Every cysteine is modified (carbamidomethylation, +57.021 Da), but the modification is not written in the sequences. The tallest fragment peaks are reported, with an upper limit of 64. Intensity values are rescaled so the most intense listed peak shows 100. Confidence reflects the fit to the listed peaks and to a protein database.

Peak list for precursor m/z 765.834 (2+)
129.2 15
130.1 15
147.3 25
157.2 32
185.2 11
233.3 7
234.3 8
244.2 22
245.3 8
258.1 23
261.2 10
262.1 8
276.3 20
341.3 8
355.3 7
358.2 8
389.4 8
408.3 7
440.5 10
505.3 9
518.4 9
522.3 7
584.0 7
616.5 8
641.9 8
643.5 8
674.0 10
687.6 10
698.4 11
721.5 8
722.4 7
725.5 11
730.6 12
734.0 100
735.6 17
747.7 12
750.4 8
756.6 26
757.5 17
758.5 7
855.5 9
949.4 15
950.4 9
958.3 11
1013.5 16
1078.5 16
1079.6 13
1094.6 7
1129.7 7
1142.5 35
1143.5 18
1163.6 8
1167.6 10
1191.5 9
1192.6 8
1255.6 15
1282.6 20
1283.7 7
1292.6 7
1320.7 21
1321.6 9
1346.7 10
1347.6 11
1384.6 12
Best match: AIDDNM(+15.99)SLDEIEK, carrying a sodium ion in place of a proton (+21.982 Da) at an undetermined site
Estimated confidence: 0.90
Protein: Carbamoyl-phosphate synthase [ammonia], mitochondrial (CPS1, P31327) | Organism: Homo sapiens | Neutral mass: 1529.653 Da
Fragment assignments:
- b_10+, 1142.5
- a_2+, 157.2
- y_1+, 147.3
- y_2-H2O+, 258.1
- y_2+, 276.3
- b_10+ M+1, 1143.5
- b_9+, 1013.5
- y_1-NH3+, 130.1
- b_11+, 1255.6
- y_1-H2O+, 129.2
- b_12+, 1384.6
- y_12++, 730.6
- b_6+, 698.4
- b_2+, 185.2
- y_11++, 674.0
- y_11+, 1346.7
- y_4+, 518.4
- y_10++, 616.5
- y_3+, 389.4
- y_12-H2O++, 721.5
- y_9+, 1094.6
- y_7-H2O++, 408.3

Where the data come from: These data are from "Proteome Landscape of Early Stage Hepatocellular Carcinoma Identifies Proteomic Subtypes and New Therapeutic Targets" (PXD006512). Derived from Homo sapiens. Proteomic profiling of tumor and paired non-tumor liver tissues from patients with early-stage hepatocellular carcinoma, used to define proteomic subtypes with different clinical outcomes and candidate therapeutic targets. Each sample was pre-fractionated and analysed label-free. Digestion protease: trypsin. Acquisition details: instrument Orbitrap Fusion, fragmentation HCD. The fragment scans are low resolution (about ±0.5 m/z).